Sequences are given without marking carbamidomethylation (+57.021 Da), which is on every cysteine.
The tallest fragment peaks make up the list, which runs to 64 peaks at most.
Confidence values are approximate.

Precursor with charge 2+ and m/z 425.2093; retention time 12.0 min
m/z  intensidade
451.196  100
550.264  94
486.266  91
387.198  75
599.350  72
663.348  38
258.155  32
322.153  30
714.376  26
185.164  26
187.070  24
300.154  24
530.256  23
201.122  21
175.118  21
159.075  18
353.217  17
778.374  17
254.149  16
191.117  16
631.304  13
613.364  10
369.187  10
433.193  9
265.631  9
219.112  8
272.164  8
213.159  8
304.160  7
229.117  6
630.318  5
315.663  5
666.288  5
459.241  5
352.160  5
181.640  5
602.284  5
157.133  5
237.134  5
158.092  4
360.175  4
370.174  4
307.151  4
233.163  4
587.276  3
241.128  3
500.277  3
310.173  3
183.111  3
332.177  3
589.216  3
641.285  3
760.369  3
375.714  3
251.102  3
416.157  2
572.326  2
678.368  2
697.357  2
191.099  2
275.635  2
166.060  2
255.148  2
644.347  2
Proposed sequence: ADLVEM[+15.9949]R
P(correct): 0.99
Chemical formula: C34H60N10O13S
Monoisotopic mass: 848.4062 Da
Bond coverage: 6 of 6
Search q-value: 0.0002
Organism: Saccharomyces cerevisiae
Order not fixed by the main ion series: none
Peaks accounted for: 158.092 [y1-NH3], 159.075 [a2], 175.118 [y1], 185.164 [int LV-CO], 187.070 [b2], 201.122 [int DL-CO], 213.159 [int LV], 229.117 [int DL], 258.155 [y2-CH4SO], 275.635 [y4^2], 300.154 [b3], 322.153 [y2], 332.177 [y5^2], 387.198 [y3-CH4SO], 451.196 [y3], 486.266 [y4-CH4SO], 550.264 [y4], 599.350 [y5-CH4SO], 663.348 [y5], 714.376 [y6-CH4SO], 760.369 [y6-H2O], 778.374 [y6]

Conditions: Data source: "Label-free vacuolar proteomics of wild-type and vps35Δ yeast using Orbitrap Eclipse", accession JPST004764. The sample material stems from Saccharomyces cerevisiae. Conditions of this sample: strain: BY4741; material: isolated vacuoles; genotype: wild type; time: stationary phase. The proteins underwent trypsin digestion. Precursors were fragmented using HCD; instrument: Orbitrap Eclipse.